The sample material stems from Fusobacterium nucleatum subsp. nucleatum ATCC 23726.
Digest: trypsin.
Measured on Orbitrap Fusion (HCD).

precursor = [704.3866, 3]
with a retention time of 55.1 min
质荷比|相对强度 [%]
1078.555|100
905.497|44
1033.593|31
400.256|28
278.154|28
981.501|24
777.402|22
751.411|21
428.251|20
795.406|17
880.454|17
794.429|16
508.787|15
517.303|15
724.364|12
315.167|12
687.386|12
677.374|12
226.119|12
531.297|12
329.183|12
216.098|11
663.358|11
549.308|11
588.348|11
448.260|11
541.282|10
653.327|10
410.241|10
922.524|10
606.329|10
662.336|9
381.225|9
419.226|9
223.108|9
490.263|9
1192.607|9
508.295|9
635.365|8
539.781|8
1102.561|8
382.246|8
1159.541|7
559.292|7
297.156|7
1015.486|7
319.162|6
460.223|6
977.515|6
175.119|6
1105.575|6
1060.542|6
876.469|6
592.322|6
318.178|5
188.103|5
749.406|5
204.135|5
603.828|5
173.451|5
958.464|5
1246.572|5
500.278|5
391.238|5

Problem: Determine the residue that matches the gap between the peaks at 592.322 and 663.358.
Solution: The match is alanine (A): gap 71.036, residue mass 71.037.

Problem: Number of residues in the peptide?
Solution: Number of residues: 18.

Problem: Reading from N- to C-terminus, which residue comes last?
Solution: R, that is, arginine.

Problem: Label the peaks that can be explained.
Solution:
175.12: y1+
381.23: b3+
508.30: b9-H2O++
508.79: b9-NH3++
539.78: y9++
588.35: y5+
592.32: b5+
603.83: y10++
635.37: a6+
663.36: b6+
749.41: a7+
751.41: y6+
777.40: b7+
880.45: y7+
905.50: b8+
981.50: y8+
1033.59: b9+
1060.54: y9-H2O+
1078.56: y9+

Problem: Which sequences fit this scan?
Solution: {"(pyro)-QIRPNANKKPTEYATQLR": "99%"}
Probably mixed in: YSGSGYAAYATGGGK, 2+, precursor 705.32. Ions: y2+ 204.14, y4+ 318.18, y5+ 419.23, y6+ 490.26, y7+ 653.33, y8+ 724.36, y9+ 795.41, y10+ 958.46, y11+ 1015.49, y13+ 1159.54, y14+ 1246.57